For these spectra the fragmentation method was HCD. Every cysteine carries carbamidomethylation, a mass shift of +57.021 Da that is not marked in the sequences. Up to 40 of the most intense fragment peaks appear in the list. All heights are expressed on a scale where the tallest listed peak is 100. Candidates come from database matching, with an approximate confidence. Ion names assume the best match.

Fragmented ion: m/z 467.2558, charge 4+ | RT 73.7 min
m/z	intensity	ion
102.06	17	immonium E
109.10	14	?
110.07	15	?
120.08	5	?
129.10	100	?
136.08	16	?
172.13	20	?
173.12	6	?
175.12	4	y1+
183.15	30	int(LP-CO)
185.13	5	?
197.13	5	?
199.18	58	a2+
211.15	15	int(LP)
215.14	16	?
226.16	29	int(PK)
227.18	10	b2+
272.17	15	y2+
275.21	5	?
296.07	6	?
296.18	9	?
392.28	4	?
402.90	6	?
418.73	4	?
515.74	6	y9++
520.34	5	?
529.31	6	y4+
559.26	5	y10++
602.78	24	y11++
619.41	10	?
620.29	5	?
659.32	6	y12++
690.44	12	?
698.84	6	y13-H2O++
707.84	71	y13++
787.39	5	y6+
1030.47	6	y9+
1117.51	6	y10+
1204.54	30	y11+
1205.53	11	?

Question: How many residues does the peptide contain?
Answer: 17 amino acid residues.

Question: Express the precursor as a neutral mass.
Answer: Applying (m/z − 1.00728) × 4 yields 1864.994 Da.

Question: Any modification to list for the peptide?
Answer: No, none.

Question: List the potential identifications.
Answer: LLPKPLSSGGEEEEKPR
Estimated probability: 99%

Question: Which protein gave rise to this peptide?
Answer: Cell cycle and apoptosis regulator protein 2 (CCAR2, Q8N163), residues 620 to 636.

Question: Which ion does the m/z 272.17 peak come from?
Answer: m/z 272.17 is labelled y2+, which refers to the last 2 residues (PR), charge 1+.